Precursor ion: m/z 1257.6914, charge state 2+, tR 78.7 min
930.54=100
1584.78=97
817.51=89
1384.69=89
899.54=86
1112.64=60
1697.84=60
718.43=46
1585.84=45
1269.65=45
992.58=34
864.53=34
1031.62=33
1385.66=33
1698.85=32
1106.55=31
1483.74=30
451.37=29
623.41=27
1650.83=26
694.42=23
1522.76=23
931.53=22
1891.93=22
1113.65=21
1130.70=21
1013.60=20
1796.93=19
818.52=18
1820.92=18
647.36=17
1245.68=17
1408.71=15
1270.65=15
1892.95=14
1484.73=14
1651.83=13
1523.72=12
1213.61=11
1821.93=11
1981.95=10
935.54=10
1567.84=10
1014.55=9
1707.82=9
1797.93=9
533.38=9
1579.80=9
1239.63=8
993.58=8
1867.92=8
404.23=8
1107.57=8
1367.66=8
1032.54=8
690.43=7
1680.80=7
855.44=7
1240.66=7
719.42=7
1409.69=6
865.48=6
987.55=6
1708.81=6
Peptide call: [TMTpro]-VENAVITVDYNGAGLAGDK[TMTpro]
Match confidence: very strong, 99%
Not ruled out: none
Mods: a TMTpro tag on the N-terminus and a TMTpro tag on K19
Theoretical neutral mass: 2513.3623 Da
Matched intensity: 90%
Bond coverage: 17 of 18
Source protein: Secreted protein (KY5_4572c, A0A291QCS6)
Residues: 204-222
Species: Streptomyces formicae
Order taken from the database: G17-D18
Peak annotations:
mz,ion
930.54,b6
1584.78,y13
817.51,b5
1384.69,y11
1112.64,b8-H2O
1697.84,y14
718.43,b4
1585.84,y13 M+1
1269.65,y10
992.58,y8
864.53,y6
1031.62,b7
1385.66,y11 M+1
1698.85,y14 M+1
1106.55,y9
1483.74,y12
451.37,y1
623.41,y3
1650.83,b13
694.42,y4
1522.76,b11
931.53,b6 M+1
1891.93,b16
1130.70,b8
1013.60,b7-H2O
1796.93,y15
818.52,b5 M+1
1820.92,b15
647.36,b3
1245.68,b9
1408.71,b10
1270.65,y10 M+1
1892.95,b16 M+1
1484.73,y12 M+1
1651.83,b13 M+1
1523.72,b11 M+1
1821.93,b15 M+1
1981.95,y17
935.54,y7
1567.84,y13-NH3
1707.82,b14
1797.93,y15 M+1
533.38,b2
1579.80,b12
993.58,y8 M+1
1867.92,y16
404.23,b1
1107.57,y9 M+1
1367.66,y11-NH3
1032.54,b7 M+1
690.43,a4
1680.80,y14-NH3
719.42,b4 M+1
1409.69,b10 M+1
865.48,y6 M+1
1708.81,b14 M+1

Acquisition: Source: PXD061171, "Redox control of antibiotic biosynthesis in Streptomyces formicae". Organism: Streptomyces formicae. Experimental condition: material: whole-cell biomass; medium: SFM agar; time: 5 days growth. The digesting enzyme was trypsin. The mass spectrometer used was Orbitrap Eclipse, with CID as the fragmentation method. Fragment masses are of low resolution, good to about 0.5 m/z.